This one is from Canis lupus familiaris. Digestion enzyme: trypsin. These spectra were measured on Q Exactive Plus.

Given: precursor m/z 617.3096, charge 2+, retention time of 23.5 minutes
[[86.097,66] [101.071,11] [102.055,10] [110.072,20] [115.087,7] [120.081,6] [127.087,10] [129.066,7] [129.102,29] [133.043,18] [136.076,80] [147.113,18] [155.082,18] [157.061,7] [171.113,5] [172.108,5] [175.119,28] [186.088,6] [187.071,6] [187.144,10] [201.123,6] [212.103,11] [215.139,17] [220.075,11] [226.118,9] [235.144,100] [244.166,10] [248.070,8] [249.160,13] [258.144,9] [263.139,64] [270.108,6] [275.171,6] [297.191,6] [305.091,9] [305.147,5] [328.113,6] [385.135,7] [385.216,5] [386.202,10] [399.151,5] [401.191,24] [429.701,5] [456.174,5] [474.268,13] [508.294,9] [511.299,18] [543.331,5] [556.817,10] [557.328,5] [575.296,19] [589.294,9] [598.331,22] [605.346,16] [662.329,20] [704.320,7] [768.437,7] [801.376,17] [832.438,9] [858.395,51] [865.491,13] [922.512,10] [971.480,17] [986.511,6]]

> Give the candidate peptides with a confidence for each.
VYIGPDDAQQK (0.99)

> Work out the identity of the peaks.
imm(L/I) at 86.097 | imm(Q) at 101.071 | internal GP-CO at 127.087 | y1-H2O+ at 129.102 | imm(Y) at 136.076 | y1+ at 147.113 | internal GP at 155.082 | internal IG at 171.113 | internal DA at 187.071 | a2+ at 235.144 | y2-NH3+ at 258.144 | b2+ at 263.139 | internal GPD at 270.108 | y2+ at 275.171 | internal PDD at 328.113 | internal GPDD at 385.135 | y3-H2O+ at 385.216 | y3-NH3+ at 386.202 | internal PDDA at 399.151 | y7++ at 401.191 | y8++ at 429.701 | y4+ at 474.268 | y5+ at 589.294 | y6+ at 704.320 | y7+ at 801.376 | y8+ at 858.395 | y9+ at 971.480

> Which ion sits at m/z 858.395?
m/z 858.395 is identified as y8+, representing the last 8 residues (GPDDAQQK), charge 1+.